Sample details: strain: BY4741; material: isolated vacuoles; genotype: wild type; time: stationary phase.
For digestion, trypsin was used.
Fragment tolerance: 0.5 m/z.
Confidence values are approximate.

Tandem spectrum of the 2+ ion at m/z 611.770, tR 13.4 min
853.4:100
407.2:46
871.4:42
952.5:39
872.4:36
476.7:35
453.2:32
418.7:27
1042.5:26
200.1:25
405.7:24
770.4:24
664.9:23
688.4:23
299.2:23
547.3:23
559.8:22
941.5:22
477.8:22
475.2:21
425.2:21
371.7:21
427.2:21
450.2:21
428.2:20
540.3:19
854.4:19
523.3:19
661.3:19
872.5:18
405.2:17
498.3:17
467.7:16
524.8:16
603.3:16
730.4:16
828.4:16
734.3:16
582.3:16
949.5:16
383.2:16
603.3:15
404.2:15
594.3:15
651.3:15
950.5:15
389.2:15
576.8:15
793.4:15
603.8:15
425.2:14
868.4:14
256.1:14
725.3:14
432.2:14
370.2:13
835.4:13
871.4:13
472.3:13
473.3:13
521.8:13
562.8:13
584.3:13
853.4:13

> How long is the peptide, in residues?
Residue count: 10.

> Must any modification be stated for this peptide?
The answer is no.

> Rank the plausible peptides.
EHWSETTVAY, high

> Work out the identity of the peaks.
853.4 (b7-H2O), 871.4 (b7), 952.5 (b8-H2O), 453.2 (y4 or b3), 770.4 (y7 or b6), 547.3 (y9^2), 425.2 (a3), 540.3 (b4), 854.4 (b7-H2O M+1), 651.3 (b5-H2O)